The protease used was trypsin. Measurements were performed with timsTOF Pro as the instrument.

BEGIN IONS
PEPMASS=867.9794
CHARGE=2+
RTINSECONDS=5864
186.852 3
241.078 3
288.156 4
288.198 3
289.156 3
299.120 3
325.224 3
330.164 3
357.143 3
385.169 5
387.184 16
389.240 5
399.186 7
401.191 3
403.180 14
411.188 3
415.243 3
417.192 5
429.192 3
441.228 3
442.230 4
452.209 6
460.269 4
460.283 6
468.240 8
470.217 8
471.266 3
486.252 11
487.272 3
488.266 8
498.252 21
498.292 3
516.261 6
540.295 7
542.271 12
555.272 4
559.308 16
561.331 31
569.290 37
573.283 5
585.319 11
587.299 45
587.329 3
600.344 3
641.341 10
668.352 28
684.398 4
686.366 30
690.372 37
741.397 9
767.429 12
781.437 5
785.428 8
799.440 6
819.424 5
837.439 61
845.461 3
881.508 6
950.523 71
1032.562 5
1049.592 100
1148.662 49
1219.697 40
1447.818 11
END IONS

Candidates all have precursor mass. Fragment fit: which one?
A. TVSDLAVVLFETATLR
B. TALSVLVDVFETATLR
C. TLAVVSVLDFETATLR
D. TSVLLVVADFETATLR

Answer: A

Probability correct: 99%
Fragment assignments: 288.156 is b3; 288.198 is y2; 385.169 is b4-H2O; 387.184 is internal SDLA; 403.180 is b4; 460.283 is y4; 488.266 is a5; 498.252 is b5-H2O; 516.261 is b5; 559.308 is a6; 561.331 is y5; 569.290 is b6-H2O; 587.299 is b6; 668.352 is b7-H2O; 686.366 is b7; 690.372 is y6; 767.429 is b8-H2O; 785.428 is b8; 819.424 is y7-H2O; 837.439 is y7; 950.523 is y8; 1032.562 is y9-NH3; 1049.592 is y9; 1148.662 is y10; 1219.697 is y11; 1447.818 is y13